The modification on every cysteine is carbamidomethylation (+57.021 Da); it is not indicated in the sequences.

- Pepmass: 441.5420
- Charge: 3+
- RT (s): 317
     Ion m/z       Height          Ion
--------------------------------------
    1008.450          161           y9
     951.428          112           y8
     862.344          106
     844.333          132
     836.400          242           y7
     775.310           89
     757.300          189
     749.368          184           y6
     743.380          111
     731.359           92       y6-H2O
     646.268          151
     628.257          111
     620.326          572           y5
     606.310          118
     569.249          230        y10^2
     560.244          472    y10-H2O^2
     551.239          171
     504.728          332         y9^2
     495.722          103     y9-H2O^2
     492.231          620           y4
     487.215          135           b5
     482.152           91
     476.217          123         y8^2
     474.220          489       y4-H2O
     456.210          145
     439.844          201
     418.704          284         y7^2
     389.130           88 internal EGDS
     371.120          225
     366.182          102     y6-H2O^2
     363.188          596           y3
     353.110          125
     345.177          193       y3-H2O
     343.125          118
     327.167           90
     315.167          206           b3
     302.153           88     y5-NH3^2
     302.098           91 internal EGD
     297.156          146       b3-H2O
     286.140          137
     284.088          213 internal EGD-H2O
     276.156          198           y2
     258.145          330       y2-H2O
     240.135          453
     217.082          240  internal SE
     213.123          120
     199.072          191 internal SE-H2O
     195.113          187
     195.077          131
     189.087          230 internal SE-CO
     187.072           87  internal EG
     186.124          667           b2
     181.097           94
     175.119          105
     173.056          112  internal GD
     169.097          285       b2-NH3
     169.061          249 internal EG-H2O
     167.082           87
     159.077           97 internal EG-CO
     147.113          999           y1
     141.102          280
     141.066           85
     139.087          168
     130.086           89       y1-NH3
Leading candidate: GKEGDSEKESEK (99%)
Molecular formula: C52H87N15O25
Precursor mass error: +3.3 ppm
Share of listed intensity explained: 71%
Bonds covered: 10 of 11
Species: Homo sapiens
Precursor neutral mass: 1321.604 Da
Residues the ladder does not order: G1-K2

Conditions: This sample is of Homo sapiens origin. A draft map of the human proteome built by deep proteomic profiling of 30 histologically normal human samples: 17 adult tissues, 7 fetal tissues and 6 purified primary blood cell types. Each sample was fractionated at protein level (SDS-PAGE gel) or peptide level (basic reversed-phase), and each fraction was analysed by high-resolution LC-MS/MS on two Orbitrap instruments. Recorded for this sample: clinical group: histologically normal; time: fetal; material: gut; extract: SDS-PAGE gel protein fractionation; method: gel fractionation, LTQ Orbitrap Velos; fraction: 04. The proteins underwent trypsin digestion. Fragmented by HCD.